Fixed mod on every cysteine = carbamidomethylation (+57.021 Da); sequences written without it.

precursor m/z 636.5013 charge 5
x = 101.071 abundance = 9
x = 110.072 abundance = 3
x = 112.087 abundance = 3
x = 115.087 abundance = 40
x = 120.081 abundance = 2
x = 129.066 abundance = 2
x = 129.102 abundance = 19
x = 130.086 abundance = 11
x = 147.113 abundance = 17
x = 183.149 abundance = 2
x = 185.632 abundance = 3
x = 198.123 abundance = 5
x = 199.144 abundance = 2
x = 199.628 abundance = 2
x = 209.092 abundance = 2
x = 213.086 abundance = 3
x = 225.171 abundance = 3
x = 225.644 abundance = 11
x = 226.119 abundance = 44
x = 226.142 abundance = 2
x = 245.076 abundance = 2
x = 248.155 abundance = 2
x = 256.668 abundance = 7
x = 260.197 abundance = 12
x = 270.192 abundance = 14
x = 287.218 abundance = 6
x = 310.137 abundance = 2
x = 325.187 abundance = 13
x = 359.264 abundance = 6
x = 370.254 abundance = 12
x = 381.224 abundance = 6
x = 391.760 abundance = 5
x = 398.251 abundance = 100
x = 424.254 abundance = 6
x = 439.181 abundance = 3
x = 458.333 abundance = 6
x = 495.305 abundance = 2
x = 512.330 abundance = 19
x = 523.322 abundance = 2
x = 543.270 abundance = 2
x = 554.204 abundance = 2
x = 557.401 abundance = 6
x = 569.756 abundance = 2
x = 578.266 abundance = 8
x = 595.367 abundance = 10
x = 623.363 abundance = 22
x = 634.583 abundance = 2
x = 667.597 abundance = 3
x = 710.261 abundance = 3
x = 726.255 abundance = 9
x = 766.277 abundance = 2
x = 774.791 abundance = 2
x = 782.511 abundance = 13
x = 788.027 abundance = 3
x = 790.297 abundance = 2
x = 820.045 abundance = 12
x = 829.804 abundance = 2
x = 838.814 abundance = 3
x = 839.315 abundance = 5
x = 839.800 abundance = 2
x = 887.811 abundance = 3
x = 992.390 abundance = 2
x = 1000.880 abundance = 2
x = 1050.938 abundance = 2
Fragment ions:
y1	147.113
y2	260.197
y3	359.264
y4	458.333
y5	557.401
y7	782.511
y7++	391.760
b2	270.192
b3	398.251
b3++	199.628
b4	495.305
b4++	248.155
b5	623.363
y1-H2O	129.102
y1-NH3	130.086
b3-NH3	381.224
a3	370.254
a5	595.367
int. QP-CO	198.123
int. VV	199.144
int. PD	213.086
int. QP	226.119
int. DE	245.076
int. PPD	310.137
int. PQV	325.187
int. PQVV	424.254
int. PPDE	439.181
int. PQVVV	523.322
imm Q	101.071
imm H	110.072
imm R-NH3	112.087
Ranking:
1) RIQPQPPDEDGDHS[Phospho]DKEDEQPQVVVLK 90%
Elemental formula: C131H209N38O52P
Monoisotopic mass: 3177.4616 Da
Error: +2.7 ppm
Share of listed intensity explained: 68%
Protein match: Uncharacterized protein KIAA1143 (KIAA1143, Q96AT1)
Residues: 37-63
Observed mass: 3177.470 Da

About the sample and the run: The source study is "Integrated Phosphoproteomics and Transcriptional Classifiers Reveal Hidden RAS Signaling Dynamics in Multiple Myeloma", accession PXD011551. Organism(s): Homo sapiens. Experimental condition: health: multiple myeloma; strain: MM.1S; extract: phosphopeptide enrichment (Fe3+-IMAC). The protease used was trypsin. Spectra were recorded on Q Exactive Plus using HCD fragmentation.